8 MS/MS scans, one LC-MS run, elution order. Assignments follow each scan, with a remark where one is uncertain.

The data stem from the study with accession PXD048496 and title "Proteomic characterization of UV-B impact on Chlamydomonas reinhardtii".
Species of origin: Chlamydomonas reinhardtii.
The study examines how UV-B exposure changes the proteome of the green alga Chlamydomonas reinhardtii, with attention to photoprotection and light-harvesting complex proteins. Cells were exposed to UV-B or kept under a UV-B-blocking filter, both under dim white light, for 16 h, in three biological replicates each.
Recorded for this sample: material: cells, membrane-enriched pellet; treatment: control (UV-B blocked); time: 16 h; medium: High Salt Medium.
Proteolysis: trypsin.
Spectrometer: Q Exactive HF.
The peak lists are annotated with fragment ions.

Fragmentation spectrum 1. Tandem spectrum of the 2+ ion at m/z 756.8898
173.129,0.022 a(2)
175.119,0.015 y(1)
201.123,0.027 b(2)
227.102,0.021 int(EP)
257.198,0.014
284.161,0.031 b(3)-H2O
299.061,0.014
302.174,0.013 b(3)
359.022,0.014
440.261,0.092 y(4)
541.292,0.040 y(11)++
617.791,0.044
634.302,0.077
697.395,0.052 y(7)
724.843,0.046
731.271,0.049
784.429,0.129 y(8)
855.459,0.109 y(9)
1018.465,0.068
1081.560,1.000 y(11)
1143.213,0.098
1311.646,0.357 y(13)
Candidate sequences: {"TVTEPEASGTVPPAR selected as M+1": 0.99}
Elemental formula: C64H106N18O24
Theoretical neutral mass: 1510.7627 Da
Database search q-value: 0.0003
From protein: ACB domain-containing protein (CHLRE_02g074650v5, A0A2K3E021)

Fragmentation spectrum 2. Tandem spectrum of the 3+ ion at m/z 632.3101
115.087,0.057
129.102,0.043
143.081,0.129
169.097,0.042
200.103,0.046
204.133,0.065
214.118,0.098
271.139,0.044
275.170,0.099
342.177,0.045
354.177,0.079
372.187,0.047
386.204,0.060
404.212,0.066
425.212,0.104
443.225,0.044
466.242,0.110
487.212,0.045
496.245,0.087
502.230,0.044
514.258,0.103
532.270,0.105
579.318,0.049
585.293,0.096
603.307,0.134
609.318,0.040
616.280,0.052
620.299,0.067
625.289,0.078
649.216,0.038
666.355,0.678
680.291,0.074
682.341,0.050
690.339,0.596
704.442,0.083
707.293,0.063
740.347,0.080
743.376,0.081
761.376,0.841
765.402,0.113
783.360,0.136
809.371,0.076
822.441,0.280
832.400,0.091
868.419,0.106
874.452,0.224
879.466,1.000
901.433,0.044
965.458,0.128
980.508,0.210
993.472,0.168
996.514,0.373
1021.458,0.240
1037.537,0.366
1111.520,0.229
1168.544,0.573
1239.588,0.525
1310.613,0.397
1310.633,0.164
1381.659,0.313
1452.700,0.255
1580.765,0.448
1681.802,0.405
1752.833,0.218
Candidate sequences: no reliable match

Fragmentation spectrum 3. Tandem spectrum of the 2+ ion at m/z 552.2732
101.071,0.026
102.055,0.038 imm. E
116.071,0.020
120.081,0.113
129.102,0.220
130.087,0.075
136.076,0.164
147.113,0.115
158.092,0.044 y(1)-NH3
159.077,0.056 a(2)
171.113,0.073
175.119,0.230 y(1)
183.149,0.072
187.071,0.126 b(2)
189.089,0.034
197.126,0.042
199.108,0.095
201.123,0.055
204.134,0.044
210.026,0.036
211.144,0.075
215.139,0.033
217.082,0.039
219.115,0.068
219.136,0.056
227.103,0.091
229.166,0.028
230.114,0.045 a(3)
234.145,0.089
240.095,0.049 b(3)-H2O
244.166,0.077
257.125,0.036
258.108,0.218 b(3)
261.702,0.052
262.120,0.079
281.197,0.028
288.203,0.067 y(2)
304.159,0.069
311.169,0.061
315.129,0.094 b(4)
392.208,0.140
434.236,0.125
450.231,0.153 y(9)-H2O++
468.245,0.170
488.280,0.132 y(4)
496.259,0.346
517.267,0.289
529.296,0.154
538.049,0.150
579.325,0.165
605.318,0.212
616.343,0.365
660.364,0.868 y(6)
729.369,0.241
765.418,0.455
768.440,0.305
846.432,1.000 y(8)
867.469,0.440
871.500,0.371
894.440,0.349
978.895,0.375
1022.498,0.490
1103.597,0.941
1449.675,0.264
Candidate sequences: {"[+27.9949]-SAAGEATEALR": 0.80}

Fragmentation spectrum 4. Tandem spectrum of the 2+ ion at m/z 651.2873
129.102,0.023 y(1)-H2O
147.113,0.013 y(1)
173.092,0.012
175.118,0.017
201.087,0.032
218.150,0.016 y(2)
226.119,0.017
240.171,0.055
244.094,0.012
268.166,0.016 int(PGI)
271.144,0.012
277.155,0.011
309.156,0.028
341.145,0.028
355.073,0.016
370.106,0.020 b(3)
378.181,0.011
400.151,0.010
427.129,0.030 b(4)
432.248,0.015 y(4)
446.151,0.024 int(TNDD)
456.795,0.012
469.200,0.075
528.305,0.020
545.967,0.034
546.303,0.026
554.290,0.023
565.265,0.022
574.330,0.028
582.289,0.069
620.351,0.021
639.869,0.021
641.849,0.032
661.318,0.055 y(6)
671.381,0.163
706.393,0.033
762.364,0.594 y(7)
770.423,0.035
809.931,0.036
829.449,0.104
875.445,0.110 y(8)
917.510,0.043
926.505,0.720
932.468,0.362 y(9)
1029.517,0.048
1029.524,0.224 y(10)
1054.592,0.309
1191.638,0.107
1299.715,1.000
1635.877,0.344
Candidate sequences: {"C[+39.9949]EPGITNDDVAK": 0.75}

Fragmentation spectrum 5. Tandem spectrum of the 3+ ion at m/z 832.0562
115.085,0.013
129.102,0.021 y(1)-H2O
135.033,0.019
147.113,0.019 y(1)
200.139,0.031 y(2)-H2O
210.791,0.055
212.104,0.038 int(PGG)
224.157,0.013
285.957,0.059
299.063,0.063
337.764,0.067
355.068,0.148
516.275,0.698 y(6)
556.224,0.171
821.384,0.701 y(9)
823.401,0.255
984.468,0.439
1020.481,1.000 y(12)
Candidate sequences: {"SLGTAGAAAEEAGTSGAAGAASSMPGGSAK selected as M+1": 0.60}

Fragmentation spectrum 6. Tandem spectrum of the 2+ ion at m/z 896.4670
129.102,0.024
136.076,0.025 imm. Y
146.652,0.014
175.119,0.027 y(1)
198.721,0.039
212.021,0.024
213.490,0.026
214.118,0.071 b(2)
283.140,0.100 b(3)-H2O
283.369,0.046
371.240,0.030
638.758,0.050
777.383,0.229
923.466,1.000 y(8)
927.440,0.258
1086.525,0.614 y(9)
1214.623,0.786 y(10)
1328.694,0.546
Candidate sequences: {"NVSYLKYPIYFGGNR selected as M+1": 0.90}
Elemental formula: C85H123N21O22
Theoretical neutral mass: 1789.9152 Da
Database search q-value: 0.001
From protein: Cytochrome f (petA, P23577)

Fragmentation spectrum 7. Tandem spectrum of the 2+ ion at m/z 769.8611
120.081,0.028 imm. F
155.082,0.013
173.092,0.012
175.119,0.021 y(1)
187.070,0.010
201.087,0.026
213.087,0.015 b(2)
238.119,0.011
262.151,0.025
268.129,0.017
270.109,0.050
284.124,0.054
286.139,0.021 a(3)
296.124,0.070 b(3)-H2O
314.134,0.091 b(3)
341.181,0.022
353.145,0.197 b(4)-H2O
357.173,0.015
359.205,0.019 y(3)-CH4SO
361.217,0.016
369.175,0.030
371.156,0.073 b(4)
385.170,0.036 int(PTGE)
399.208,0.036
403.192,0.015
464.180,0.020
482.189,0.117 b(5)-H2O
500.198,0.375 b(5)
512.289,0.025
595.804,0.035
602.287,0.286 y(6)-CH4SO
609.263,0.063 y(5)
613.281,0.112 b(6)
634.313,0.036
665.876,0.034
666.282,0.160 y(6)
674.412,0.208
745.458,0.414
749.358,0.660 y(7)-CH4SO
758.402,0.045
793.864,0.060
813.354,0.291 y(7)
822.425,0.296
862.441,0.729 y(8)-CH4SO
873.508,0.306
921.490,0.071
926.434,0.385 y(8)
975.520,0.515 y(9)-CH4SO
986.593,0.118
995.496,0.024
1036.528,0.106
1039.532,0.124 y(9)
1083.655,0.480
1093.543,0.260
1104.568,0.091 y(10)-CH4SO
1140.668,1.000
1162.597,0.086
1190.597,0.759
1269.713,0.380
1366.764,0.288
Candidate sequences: {"[+27.9949]-SPTGEIIFGGETM[+15.9949]R": 0.90}
Elemental formula: C65H103N17O24S
Theoretical neutral mass: 1537.7083 Da
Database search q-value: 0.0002
From protein: Photosystem II CP43 reaction center protein (psbC, P10898)

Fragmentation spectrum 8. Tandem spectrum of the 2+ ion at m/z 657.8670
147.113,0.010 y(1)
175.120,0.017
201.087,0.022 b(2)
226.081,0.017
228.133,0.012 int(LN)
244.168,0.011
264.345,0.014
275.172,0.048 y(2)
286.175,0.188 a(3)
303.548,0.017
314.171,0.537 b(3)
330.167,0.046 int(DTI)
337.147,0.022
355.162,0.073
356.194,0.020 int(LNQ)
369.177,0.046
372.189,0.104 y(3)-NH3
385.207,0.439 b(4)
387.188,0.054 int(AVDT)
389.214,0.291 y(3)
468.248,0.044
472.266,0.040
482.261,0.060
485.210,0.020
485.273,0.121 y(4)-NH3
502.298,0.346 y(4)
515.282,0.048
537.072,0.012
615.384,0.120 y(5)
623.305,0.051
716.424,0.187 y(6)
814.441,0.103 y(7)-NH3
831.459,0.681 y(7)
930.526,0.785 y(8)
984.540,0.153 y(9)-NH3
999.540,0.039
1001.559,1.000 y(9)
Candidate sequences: {"[+27.9949]-TAIAVDTILNQK": 0.90}
Elemental formula: C57H99N15O20
Theoretical neutral mass: 1313.7191 Da
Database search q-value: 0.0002
From protein: ATP synthase subunit alpha, chloroplastic (atpA, P26526)